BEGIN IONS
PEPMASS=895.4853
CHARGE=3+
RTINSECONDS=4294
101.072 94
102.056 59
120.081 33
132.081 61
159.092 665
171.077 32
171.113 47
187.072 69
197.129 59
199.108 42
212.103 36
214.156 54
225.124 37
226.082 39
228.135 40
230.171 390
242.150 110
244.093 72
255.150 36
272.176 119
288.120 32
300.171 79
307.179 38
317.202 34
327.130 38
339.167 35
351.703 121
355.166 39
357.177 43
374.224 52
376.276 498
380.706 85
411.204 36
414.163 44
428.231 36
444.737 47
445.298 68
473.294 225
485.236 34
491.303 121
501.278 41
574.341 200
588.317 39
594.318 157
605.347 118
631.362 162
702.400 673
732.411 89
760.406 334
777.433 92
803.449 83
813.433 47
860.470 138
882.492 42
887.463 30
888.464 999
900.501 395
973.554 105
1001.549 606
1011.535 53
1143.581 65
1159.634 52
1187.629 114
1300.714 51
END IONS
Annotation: 376.276 = y1 +K[+229.1629], 491.303 = y2 +D, 605.347 = y3 +N, 702.400 = y4 +P, 351.703 = y4++, 803.449 = y5 +T, 900.501 = y6 +P, 1143.581 = y8 +NE, 317.202 = b1 +[+229.1629]-S, 374.224 = b2 +G, 473.294 = b3 +V, 574.341 = b4 +T, 631.362 = b5 +G, 760.406 = b6 +E, 888.464 = b7 +Q, 1001.549 = b8 +I, 1187.629 = b9 +W, 1300.714 = b10 +L, 588.317 = y3-NH3, 882.492 = y6-H2O, 1011.535 = y7-H2O, 445.298 = a3, 732.411 = a6, 860.470 = a7, 973.554 = a8, 1159.634 = a9, 171.113 = internal PT-CO, 187.072 = internal GE, 199.108 = internal PT, 212.103 = internal PN, 214.156 = internal QI-CO, 226.082 = internal NE-H2O, 228.135 = internal IN, 242.150 = internal QI, 244.093 = internal NE, 272.176 = internal IW-CO, 288.120 = internal TGE, 300.171 = internal IW, 327.130 = internal PND, 339.167 = internal INE-H2O, 357.177 = internal INE, 428.231 = internal QIW, 485.236 = internal QINE, 101.072 = imm Q, 102.056 = imm E, 159.092 = imm W, 230.171 = intact tag
Putative IDs:
#1 [+229.1629]-SGVTGEQIWLQINEPTPNDK[+229.1629], very strong, 99%
Calculated monoisotopic mass: 2683.4223 Da | Matched intensity: 89% | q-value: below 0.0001 | From protein: Myomesin-1 (Myom1, Q62234) | Location: 1489-1508

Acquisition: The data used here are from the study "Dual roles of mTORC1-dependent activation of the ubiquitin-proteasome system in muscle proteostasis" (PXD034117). The sample was obtained from Mus musculus. Conditions of this sample: material: skeletal muscle. Digested with trypsin. Instrument used: Q Exactive HF.